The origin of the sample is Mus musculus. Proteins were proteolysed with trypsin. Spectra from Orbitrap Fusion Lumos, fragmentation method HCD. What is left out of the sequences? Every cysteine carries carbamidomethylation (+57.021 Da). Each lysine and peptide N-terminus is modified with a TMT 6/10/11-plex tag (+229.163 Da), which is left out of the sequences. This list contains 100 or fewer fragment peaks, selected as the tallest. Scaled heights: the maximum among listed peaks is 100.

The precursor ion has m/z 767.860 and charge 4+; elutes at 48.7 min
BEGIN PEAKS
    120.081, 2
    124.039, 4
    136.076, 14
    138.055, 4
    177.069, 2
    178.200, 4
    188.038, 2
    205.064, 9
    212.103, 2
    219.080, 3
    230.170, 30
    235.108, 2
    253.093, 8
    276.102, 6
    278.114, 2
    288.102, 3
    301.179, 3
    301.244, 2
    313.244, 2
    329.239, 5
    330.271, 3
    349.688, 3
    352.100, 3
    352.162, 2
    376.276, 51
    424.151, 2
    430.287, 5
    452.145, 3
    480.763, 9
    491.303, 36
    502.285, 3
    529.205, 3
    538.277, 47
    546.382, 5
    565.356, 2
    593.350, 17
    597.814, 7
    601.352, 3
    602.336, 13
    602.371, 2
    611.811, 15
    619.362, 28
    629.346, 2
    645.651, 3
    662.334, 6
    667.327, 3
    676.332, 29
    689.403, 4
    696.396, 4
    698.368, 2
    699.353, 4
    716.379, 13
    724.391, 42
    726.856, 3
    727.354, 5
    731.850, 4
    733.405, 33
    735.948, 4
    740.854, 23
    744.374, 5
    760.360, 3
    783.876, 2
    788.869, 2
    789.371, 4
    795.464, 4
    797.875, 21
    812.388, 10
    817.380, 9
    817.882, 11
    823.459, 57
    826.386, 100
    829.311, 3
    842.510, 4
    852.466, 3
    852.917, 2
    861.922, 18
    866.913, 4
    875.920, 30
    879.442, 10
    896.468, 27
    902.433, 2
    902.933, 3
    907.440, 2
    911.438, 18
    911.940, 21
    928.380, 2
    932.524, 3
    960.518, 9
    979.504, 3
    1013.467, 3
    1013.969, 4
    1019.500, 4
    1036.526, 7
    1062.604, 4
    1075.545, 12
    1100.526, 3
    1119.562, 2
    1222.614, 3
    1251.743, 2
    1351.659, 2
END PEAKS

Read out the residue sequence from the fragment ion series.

Precursor m/z 767.860 at 4+ works out to 3067.411 Da neutral mass.

From a start of water plus a proton (19.018), the y ions read from the C-terminal end:
y1 376.276: +357.258 = K(+229.16)
y2 491.303: +115.027 = D
y3 619.362: +128.059 = Q
y4 733.405: +114.043 = N
y5 896.468: +163.063 = Y
y7 1100.526: +204.058 = possibly G + M(+15.99) (order not shown)
What is left from the last y ion to MH+: 1967.89 = a gap (residues unknown)

b ladder from the N-terminus, baseline proton = 1.007:
b1 329.239: +328.232 = V with the terminal +229.16
b2 430.287: +101.048 = T
b3 593.350: +163.063 = Y
b4 724.391: +131.041 = M
b5 823.459: +99.068 = V
b6 960.518: +137.059 = H
b7 1075.545: +115.027 = D
b8 1222.614: +147.069 = F
b9 1351.659: +129.045 = E

Given the precursor mass, the b ion at 1351.659 and the y ion at 1100.526 break bonds that are 617.24 apart: a gap (residues unknown)

That gives VTYMVHDFE<gap 617.24><gap 204.058>YNQDK; these steps do not settle the rest.

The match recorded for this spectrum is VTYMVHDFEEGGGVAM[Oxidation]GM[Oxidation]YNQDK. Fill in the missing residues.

617.24 = EGGGVAM[Oxidation] (calculated 617.248)
204.058 = GM[Oxidation] (calculated 204.057)
The whole peptide comes to 3067.413 Da, against 3067.411 measured.

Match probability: 99%
Annotated peaks:
  120.081 immonium F
  136.076 immonium Y
  177.069 int(M[Oxidation]G-CO)
  205.064 int(M[Oxidation]G)
  219.080 int(AM[Oxidation])
  230.170 intact tag
  253.093 int(HD)
  276.102 int(AM[Oxidation]G)
  278.114 int(YN)
  301.179 y_3-H2O^2
  301.244 a_1
  329.239 b_1
  352.100 int(M[Oxidation]GM[Oxidation])
  352.162 int(VHD)
  376.276 y_1
  430.287 b_2
  480.763 b_6^2
  491.303 y_2
  529.205 int(HDFE)
  538.277 b_7^2
  565.356 a_3
  593.350 b_3
  601.352 y_3-H2O
  602.336 y_3-NH3
  611.811 b_8^2
  619.362 y_3
  667.327 b_9-H2O^2
  676.332 b_9^2
  696.396 a_4
  716.379 y_4-NH3
  724.391 b_4
  731.850 b_10-H2O^2
  733.405 y_4
  740.854 b_10^2
  760.360 b_11-H2O^2
  788.869 b_12-H2O^2
  789.371 b_12-H2O^2 M+1
  795.464 a_5
  797.875 b_12^2
  817.380 b_13-H2O^2
  817.882 b_13-H2O^2 M+1
  823.459 b_5
  826.386 b_13^2
  866.913 b_14-H2O^2
  875.920 b_14^2
  879.442 y_5-NH3
  896.468 y_5
  902.433 b_15-H2O^2
  902.933 b_15-H2O^2 M+1
  911.438 b_15^2
  911.940 b_15^2 M+1
  932.524 a_6
  960.518 b_6
  979.504 y_6-CH4SO
  1013.467 b_17^2
  1013.969 b_17^2 M+1
  1036.526 y_7-CH4SO
  1075.545 b_7
  1100.526 y_7
  1222.614 b_8
  1351.659 b_9